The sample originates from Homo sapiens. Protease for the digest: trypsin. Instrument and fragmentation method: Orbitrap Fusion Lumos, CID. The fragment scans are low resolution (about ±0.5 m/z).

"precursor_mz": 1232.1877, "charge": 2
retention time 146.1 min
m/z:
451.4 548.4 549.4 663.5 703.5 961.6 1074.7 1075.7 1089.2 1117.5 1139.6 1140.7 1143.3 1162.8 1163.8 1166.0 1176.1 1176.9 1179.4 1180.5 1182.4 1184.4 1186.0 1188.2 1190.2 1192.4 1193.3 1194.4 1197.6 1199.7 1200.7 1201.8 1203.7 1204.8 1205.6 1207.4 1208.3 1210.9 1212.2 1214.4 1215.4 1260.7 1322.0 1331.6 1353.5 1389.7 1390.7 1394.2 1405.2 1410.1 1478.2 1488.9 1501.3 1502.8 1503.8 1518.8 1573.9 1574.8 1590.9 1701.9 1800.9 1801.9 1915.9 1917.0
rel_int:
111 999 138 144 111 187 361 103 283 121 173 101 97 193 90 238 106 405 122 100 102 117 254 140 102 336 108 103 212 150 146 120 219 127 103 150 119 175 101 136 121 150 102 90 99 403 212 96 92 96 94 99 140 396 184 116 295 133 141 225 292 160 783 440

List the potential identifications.
(tmtpro)-ALVDELEWEIAQVDPK(tmtpro)
Confidence: 0.99

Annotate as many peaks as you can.
451.4 y(1), 548.4 y(2), 549.4 y(2) 13C, 663.5 y(3), 703.5 b(4), 961.6 y(6), 1074.7 y(7), 1075.7 y(7) 13C, 1203.7 y(8), 1204.8 y(8) 13C, 1260.7 b(8), 1389.7 y(9) or b(9), 1502.8 b(10), 1503.8 b(10) 13C, 1518.8 y(10), 1573.9 b(11), 1574.8 b(11) 13C, 1701.9 b(12), 1800.9 b(13), 1801.9 b(13) 13C, 1915.9 b(14), 1917.0 b(14) 13C

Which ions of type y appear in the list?
y1, y2, y3, y6, y7, y8 and y10.

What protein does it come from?
Protein canopy homolog 2 (CNPY2, Q9Y2B0), residues 33 to 48.

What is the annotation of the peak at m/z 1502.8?
m/z 1502.8, ion b(10), the first 10 residues (ALVDELEWEI), charge 1+.

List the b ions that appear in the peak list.
b4, b8, b10, b11, b12, b13 and b14.